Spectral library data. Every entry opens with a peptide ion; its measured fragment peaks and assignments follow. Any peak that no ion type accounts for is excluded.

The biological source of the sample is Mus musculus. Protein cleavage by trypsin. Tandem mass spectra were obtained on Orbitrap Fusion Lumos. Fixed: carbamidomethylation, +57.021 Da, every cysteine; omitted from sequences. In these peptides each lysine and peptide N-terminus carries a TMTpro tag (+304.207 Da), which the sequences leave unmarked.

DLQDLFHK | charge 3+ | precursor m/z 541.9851
101.072 7 imm. Q
110.072 93 imm. H
120.081 54 imm. F
242.152 2 int LQ
244.095 3 int QD
257.141 4 int FH-CO
285.136 8 int FH
294.694 42 y2(2+)
305.215 16 tag ion
357.177 4 int LQD
368.226 5 y3(2+)
420.243 36 b1
451.322 61 y1
505.335 3 a2
533.329 30 b2
588.381 37 y2
602.859 2 y7(2+)
633.389 2 a3
661.392 14 b3
735.447 16 y3
759.379 2 b4-NH3
776.414 100 b4
861.504 4 a5
889.503 22 b5
963.557 4 y5
1008.576 4 a6
1036.568 10 b6
Confidence: 99%

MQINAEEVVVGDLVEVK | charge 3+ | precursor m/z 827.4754
101.072 10 imm. Q
102.056 21 imm. E
171.150 11 int VV-CO
186.088 10 int NA
199.145 10 int VV
201.088 23 int AE
201.124 11 int EV-CO
228.136 10 int IN
229.119 13 int EV
259.094 25 int EE
272.125 15 int VGD
286.142 8 int GDL
305.216 13 tag ion
315.130 13 int NAE
330.131 15 int AEE
371.195 7 int VVGD
436.256 23 b1
444.176 8 int NAEE
451.322 100 y1
550.391 57 y2
564.315 70 b2
649.408 8 a3
661.423 13 y3-H2O
677.400 74 b3
679.434 67 y3
778.506 46 y4
791.445 68 b4
862.482 55 b5
974.498 6 b6-NH3
991.525 37 b6
1006.621 6 y6
1063.636 17 y7
1120.565 82 b7
1219.632 29 b8
1318.709 10 b9
Confidence: 99%